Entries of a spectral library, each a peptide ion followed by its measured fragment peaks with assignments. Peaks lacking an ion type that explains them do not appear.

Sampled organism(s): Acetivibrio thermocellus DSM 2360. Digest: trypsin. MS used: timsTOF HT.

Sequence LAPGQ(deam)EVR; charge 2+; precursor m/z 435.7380
BEGIN PEAKS
(274.188 33%) [y2]
(343.677 41%) [y6^2+]
(379.197 4%) [y7^2+]
(413.167 24%) [internal-PGQ(deam)E]
(571.286 2%) [y5-H2O]
(579.289 1%) [b6-H2O]
(589.295 100%) [y5]
(669.316 5%) [y6-NH3]
(686.344 90%) [y6]
(740.346 2%) [y7-NH3]
(757.390 4%) [y7]
END PEAKS
Conf.: good

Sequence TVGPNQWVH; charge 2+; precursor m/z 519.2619
BEGIN PEAKS
(255.147 4%) [y2]
(269.124 5%) [internal-GPN]
(315.144 4%) [internal-QW]
(382.181 13%) [y6-NH3^2+]
(390.693 23%) [y6^2+]
(397.183 11%) [internal-GPNQ]
(410.688 7%) [y7-NH3^2+]
(419.204 36%) [y7^2+]
(429.190 9%) [internal-NQW]
(441.225 26%) [y3]
(451.231 4%) [b5-H2O]
(468.737 4%) [y8^2+]
(526.241 11%) [internal-PNQW]
(528.255 6%) [internal-NQWV]
(552.259 10%) [y4-NH3]
(569.284 12%) [y4]
(625.310 15%) [internal-PNQWV]
(683.325 37%) [y5]
(765.370 4%) [b7-H2O]
(780.377 14%) [y6]
(820.376 14%) [y7-NH3]
(837.397 100%) [y7]
END PEAKS
Conf.: firm

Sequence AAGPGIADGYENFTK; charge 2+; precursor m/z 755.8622
BEGIN PEAKS
(248.164 9%) [y2]
(325.186 22%) [internal-GPGI]
(326.183 19%) [a5]
(339.202 18%) [internal-PGIA]
(354.177 37%) [b5]
(439.269 60%) [a6]
(449.252 10%) [b6-H2O]
(454.226 11%) [internal-PGIAD]
(467.258 45%) [b6]
(509.272 10%) [y4]
(538.296 22%) [b7]
(638.314 10%) [y5]
(653.321 6%) [b8]
(656.314 100%) [y12^2+]
(675.814 11%) [y13-H2O^2+]
(676.321 21%) [y13-NH3^2+]
(684.822 40%) [y13^2+]
(685.327 66%) [y13^2+ 13C]
(720.339 7%) [y14^2+]
(746.855 22%) [precursor-H2O^2+]
(858.398 37%) [y7]
(973.427 36%) [y8]
(1044.462 98%) [y9]
(1157.531 7%) [y10]
(1214.572 10%) [y11]
END PEAKS
Conf.: firm

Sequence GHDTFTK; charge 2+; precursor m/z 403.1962
BEGIN PEAKS
(230.151 12%) [y2-H2O]
(248.160 32%) [y2]
(310.115 25%) [b3]
(374.689 10%) [y6^2+]
(395.231 19%) [y3]
(411.164 14%) [b4]
(558.224 13%) [b5]
(593.290 8%) [y5-H2O]
(594.280 10%) [y5-NH3]
(611.304 67%) [y5]
(641.271 27%) [b6-H2O]
(805.384 100%) [precursor]
END PEAKS
Conf.: good